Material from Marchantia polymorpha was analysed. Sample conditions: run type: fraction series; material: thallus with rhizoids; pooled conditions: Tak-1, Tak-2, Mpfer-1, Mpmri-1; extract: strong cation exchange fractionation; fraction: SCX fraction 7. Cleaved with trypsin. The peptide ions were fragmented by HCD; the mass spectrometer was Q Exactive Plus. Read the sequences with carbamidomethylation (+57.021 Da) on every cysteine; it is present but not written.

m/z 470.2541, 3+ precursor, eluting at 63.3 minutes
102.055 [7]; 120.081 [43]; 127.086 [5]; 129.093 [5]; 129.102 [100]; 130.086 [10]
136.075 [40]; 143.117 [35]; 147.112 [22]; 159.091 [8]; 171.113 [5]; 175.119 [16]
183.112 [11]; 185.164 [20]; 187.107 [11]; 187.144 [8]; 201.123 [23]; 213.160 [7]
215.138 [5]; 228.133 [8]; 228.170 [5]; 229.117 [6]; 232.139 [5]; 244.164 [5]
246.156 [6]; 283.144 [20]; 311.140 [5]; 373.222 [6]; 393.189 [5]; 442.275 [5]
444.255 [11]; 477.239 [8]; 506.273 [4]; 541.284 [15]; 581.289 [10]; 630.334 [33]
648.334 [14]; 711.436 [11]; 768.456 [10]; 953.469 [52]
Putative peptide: LDVKPFQGDYVK
Confidence in the match: 0.99
Modified residues: none
Formula: C66H101N15O19
Monoisotopic mass: 1407.7398 Da
Order taken from the database: P5-Q7, G8-V11
Peak labels:
- y1-H2O, 129.10
- y8, 953.47
- F immonium, 120.08
- Y immonium, 136.08
- a2, 201.12
- y1, 147.11
- y9++, 541.28
- y11++, 648.33
- y1-NH3, 130.09
- y5, 581.29
- y8++, 477.24
- b2, 229.12
- internal KPF, 373.22
- y2-H2O, 228.17